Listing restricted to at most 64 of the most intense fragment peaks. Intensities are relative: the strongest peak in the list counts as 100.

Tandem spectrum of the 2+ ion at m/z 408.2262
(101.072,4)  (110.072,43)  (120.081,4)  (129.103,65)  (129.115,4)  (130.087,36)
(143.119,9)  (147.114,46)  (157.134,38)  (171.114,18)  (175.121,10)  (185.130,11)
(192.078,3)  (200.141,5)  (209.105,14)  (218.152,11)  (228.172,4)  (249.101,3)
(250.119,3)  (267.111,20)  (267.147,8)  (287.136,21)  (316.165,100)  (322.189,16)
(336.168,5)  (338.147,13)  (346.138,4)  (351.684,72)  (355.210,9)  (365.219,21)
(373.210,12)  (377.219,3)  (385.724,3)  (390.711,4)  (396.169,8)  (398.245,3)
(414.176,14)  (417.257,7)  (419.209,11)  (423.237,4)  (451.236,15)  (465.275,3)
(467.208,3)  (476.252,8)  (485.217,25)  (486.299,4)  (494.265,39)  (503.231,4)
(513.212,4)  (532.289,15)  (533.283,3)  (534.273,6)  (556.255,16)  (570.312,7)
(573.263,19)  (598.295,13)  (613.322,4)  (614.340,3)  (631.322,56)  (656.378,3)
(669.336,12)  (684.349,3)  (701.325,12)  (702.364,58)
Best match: LAHEFAK (prob. 99%)
Error: +5.0 ppm; Bond coverage: 6 of 6; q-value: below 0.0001; From protein: Phosphoribosylformylglycinamidine cyclo-ligase (purM, A0A4P6HQ43); Measured neutral mass: 814.438 Da
Marked peaks: 147.114 -> y1; 218.152 -> y2; 365.219 -> y3; 494.265 -> y4; 631.322 -> y5; 316.165 -> y5 2+; 702.364 -> y6; 351.684 -> y6 2+; 185.130 -> b2; 322.189 -> b3; 451.236 -> b4; 598.295 -> b5; 669.336 -> b6; 129.103 -> y1-H2O; 130.087 -> y1-NH3; 200.141 -> y2-H2O; 476.252 -> y4-H2O; 684.349 -> y6-H2O; 157.134 -> a2; 423.237 -> a4; 209.105 -> internal-AH; 249.101 -> internal-HE-H2O; 267.111 -> internal-HE; 338.147 -> internal-AHE; 396.169 -> internal-HEF-H2O; 414.176 -> internal-HEF; 485.217 -> internal-AHEF; 110.072 -> H immonium; 120.081 -> F immonium

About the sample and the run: The sample: material: cells; genotype: wild type; treatment: electron donor: methanol; dose: 20 mM; medium: sulfate basal medium with cobalt and vitamin B12; time: mid-exponential phase. The protease used was trypsin. The instrument was Orbitrap Exploris 480, and the fragmentation method was HCD.